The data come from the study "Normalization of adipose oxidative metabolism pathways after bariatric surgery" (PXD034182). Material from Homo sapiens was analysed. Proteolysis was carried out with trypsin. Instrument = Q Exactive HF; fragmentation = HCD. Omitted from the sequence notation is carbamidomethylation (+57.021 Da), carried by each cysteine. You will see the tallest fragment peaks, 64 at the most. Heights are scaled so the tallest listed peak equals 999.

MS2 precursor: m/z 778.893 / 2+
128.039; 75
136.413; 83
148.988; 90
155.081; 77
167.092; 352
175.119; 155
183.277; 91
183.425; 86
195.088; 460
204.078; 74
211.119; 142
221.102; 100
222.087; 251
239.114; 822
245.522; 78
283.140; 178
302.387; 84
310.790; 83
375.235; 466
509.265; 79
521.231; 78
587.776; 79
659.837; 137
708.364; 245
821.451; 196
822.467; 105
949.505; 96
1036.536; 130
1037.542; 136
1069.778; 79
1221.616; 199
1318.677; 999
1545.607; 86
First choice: THPGQSQLFADLSR - confident, 99%
Mods: none
Calculated monoisotopic mass: 1555.7743 Da
Intensity explained: 64%
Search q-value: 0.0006
Peptide ends: one end was not made by the enzyme
Ion assignments: y1 = 175.119, y3 = 375.235, y6 = 708.364, y7 = 821.451, y8 = 949.505, y9 = 1036.536, y11 = 1221.616, y12 = 1318.677, y12++ = 659.837, b2 = 239.114, b2-H2O = 221.102, a2 = 211.119, int PG = 155.081, int PGQ = 283.140, y9 13C = 1037.542